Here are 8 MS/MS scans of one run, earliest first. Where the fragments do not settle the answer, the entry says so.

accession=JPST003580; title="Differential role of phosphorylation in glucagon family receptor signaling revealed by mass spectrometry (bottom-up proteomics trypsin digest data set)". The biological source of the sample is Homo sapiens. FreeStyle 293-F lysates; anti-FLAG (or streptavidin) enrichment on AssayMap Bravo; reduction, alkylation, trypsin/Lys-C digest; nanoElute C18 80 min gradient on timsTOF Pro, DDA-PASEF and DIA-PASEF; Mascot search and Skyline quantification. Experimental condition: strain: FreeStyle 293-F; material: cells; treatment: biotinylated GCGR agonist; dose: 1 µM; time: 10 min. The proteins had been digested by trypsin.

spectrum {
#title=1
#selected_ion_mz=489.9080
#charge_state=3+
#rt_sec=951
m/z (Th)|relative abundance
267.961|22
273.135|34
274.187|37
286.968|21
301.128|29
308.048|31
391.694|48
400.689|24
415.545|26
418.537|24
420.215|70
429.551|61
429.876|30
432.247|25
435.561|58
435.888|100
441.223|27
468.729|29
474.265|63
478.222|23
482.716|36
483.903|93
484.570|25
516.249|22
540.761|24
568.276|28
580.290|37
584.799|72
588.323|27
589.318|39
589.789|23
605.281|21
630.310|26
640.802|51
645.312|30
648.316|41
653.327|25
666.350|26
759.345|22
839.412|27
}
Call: YHTINGH[Carbamidomethyl]NAEVR, uncertain
Fragment assignments:
- parent-H2O+++, 483.90
- y7++, 420.22
- y4+, 474.27
- y6++, 391.69
- y2+, 274.19
- a2+, 273.14
- b2+, 301.13
- y7+, 839.41

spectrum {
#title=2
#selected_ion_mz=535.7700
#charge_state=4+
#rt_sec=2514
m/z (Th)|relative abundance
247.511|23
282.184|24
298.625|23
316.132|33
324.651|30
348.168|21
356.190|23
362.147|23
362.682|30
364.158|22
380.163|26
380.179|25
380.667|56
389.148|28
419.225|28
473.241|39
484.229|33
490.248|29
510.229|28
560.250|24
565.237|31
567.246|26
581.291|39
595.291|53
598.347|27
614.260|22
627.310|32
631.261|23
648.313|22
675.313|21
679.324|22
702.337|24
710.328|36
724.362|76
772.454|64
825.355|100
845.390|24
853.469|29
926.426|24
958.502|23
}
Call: [Carbamidomethyl]-HPDSHQLFIGNLPHEVDK, outside chance; else HPDSH[Carbamidomethyl]QLFIGNLPHEVDK, outside chance; else H[Carbamidomethyl]PDSHQLFIGNLPHEVDK, outside chance
The site of the modification is ambiguous.
Fragment assignments, assuming the first:
- y6+, 724.36
- b10++, 595.29
- b5++, 316.13
- y5+, 627.31
- int. PDSHQ, 565.24
- y6++, 362.68
- y4+, 490.25
- y7++, 419.23
- b8++, 510.23
- b6++, 380.16
- b5+, 631.26
- int. PHE, 364.16

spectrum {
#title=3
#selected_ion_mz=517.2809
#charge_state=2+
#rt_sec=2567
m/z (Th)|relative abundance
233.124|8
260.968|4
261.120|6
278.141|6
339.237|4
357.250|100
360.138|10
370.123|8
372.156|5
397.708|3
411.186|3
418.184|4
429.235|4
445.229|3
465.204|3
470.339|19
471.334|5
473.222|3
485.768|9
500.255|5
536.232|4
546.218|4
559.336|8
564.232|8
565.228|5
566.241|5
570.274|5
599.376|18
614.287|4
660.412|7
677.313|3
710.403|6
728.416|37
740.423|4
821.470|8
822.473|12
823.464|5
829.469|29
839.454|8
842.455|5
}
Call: [Carbamidomethyl]-FTEEIPLK, probable
Fragment assignments:
- y3+, 357.25
- y6+, 728.42
- y7+, 829.47
- y4+, 470.34
- y5+, 599.38
- int. TEE, 360.14
- b4+, 564.23
- y6-H2O+, 710.40
- a4+, 536.23
- y3-H2O+, 339.24
- b4-H2O+, 546.22
- b5+, 677.31
- int. TEEI, 473.22

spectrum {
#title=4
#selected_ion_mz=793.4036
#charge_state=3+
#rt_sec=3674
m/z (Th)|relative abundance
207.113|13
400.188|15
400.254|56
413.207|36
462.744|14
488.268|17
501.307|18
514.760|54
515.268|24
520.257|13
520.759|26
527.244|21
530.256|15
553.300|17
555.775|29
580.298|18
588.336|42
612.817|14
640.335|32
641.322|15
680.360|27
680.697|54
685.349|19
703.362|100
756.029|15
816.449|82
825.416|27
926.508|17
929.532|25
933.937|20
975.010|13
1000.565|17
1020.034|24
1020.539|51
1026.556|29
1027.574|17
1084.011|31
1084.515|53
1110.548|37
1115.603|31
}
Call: [Carbamidomethyl]-YAPTEAQLNAVDALIDSMSLAK, outside chance; else YAPTEAQLNAVDALIDSM[Carbamidomethyl]SLAK, outside chance
The site of the modification is ambiguous.
Fragment assignments, assuming the first:
- y4-H2O+, 400.25

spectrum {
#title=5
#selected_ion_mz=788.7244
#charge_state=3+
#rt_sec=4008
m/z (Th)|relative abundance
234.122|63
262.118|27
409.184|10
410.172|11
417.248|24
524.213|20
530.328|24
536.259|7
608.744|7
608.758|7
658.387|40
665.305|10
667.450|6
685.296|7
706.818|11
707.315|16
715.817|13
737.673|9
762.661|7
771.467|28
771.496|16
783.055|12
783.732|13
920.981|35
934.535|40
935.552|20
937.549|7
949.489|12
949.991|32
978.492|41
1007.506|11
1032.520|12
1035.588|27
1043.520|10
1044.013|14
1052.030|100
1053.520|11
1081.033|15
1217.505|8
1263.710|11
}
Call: [Carbamidomethyl]-GFFDPNTHENLTYLQLLER, favoured
Fragment assignments:
- y17++, 1052.03
- a2+, 234.12
- y16++, 978.49
- y5+, 658.39
- y7+, 934.54
- y15++, 920.98
- y6+, 771.47
- y8+, 1035.59
- b2+, 262.12
- y4+, 530.33
- y3+, 417.25
- b4+, 524.21
- b12-NH3++, 707.32
- y17-NH3++ iso1, 1044.01
- b12++, 715.82
- parent-NH3+++, 783.06
- int. FFD, 410.17
- b12-H2O++, 706.82
- b3+, 409.18
- b11++, 665.31
- y17-NH3++, 1043.52
- b10++, 608.76

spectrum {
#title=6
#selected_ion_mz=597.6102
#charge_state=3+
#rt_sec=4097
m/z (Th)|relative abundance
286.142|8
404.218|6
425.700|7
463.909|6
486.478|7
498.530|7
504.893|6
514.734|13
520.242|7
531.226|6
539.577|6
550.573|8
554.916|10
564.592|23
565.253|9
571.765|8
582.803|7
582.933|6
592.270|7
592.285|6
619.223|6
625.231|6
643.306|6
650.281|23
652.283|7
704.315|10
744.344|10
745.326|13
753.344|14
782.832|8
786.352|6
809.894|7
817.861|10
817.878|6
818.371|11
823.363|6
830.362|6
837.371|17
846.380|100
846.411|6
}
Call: VGEVTYVELLMDAEGK + a calcium ion in place of two protons (+37.947 Da) (site open), uncertain
Fragment assignments:
- y15++, 846.38
- y15+++, 564.59
- y6+, 650.28
- y15-H2O++, 837.37
- y13++, 753.34
- y13-H2O++, 744.34
- y14++, 817.86
- y10++, 571.77
- b3+, 286.14
- y4+, 404.22

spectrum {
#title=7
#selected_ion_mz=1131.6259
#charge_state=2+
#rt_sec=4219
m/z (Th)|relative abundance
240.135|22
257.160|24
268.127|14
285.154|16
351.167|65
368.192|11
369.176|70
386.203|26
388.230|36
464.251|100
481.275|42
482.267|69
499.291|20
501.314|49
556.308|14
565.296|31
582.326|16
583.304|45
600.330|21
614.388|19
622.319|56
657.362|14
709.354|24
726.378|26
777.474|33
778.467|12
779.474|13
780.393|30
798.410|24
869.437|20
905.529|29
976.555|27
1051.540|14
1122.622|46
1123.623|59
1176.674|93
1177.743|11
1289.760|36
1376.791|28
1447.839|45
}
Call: [Carbamidomethyl]-QVTITGSAASISLAQYLINVR, favoured
Fragment assignments:
- y10+, 1176.67
- b3-NH3+, 369.18
- b4-NH3+, 482.27
- y4+, 501.31
- parent-H2O++, 1122.62
- b5-NH3+, 583.30
- y13+, 1447.84
- b4-H2O+, 481.28
- y3+, 388.23
- y11+, 1289.76
- y6+, 777.47
- y7+, 905.53
- y12+, 1376.79
- y8+, 976.56
- b7-H2O+, 726.38
- b3+, 386.20
- a2+, 257.16
- b8-NH3+, 798.41
- b5+, 600.33
- b4+, 499.29
- b9-NH3+, 869.44
- y5+, 614.39
- b5-H2O+, 582.33
- b2+, 285.15
- b2-NH3+, 268.13
- b6+, 657.36
- b3-H2O+, 368.19

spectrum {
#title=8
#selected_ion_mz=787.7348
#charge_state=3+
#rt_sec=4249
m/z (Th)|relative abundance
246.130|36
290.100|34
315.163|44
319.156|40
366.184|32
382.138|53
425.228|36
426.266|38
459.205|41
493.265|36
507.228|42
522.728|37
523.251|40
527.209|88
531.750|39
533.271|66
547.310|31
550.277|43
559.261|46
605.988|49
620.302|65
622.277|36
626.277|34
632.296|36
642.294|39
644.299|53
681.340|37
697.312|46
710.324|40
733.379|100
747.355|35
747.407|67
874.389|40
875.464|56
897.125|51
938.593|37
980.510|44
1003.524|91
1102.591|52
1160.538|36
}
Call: SINPDEAVAYGAAVQAAILM[Carbamidomethyl]GDK, outside chance; else SINPDEAVAYGAAVQAAILMGD[Carbamidomethyl]K, outside chance
The site of the modification is ambiguous.
Fragment assignments, assuming the first:
- y6+, 733.38
- y9+, 1003.52
- y5+, 620.30
- y8+, 875.46
- y10+, 1102.59
- b3+, 315.16
- y4+, 507.23
- y3+, 319.16
- y9-H2O++, 493.27